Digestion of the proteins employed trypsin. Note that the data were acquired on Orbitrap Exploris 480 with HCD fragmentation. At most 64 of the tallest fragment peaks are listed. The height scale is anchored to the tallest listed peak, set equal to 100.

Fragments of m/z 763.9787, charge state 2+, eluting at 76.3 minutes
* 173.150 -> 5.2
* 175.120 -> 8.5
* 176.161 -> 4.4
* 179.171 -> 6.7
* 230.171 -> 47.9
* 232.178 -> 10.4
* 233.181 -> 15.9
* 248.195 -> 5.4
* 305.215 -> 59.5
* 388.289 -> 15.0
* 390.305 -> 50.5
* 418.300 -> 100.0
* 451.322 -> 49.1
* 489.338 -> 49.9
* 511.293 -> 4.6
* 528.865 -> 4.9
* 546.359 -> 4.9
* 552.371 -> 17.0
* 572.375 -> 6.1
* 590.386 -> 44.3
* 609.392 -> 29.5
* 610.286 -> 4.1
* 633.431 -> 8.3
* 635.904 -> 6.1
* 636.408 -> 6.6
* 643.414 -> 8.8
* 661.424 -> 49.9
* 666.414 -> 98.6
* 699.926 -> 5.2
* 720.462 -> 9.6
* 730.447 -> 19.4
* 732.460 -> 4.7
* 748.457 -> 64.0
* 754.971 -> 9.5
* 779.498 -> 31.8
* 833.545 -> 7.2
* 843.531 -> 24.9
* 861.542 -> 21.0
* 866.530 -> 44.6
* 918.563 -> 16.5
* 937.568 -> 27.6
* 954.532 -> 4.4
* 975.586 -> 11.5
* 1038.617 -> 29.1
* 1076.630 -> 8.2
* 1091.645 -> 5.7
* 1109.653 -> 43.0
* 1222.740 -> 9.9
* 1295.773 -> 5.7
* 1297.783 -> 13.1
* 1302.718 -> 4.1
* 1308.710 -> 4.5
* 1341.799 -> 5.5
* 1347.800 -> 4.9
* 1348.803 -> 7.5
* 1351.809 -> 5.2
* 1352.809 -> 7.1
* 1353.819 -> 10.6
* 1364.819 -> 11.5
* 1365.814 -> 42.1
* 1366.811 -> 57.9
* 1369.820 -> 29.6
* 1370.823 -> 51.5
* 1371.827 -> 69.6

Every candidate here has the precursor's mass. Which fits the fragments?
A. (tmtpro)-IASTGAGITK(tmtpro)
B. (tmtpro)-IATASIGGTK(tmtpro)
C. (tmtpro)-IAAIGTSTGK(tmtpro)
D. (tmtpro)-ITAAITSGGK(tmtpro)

Option: B; peptide: (tmtpro)-IATASIGGTK(tmtpro).

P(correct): 99%
Peaks accounted for: 418.300 b1; 666.414 y4; 748.457 b5; 305.215 whole tag; 390.305 a1; 489.338 b2; 661.424 b4; 451.322 y1; 866.530 y6; 590.386 b3; 1109.653 y9; 779.498 y5; 609.392 y3; 1038.617 y8; 937.568 y7; 843.531 b6-H2O; 861.542 b6; 730.447 b5-H2O; 552.371 y2; 918.563 b7; 975.586 b8; 720.462 a5; 754.971 p-H2O²⁺; 643.414 b4-H2O; 633.431 a4; 1076.630 b9; 833.545 a6; 572.375 b3-H2O; 1091.645 y9-H2O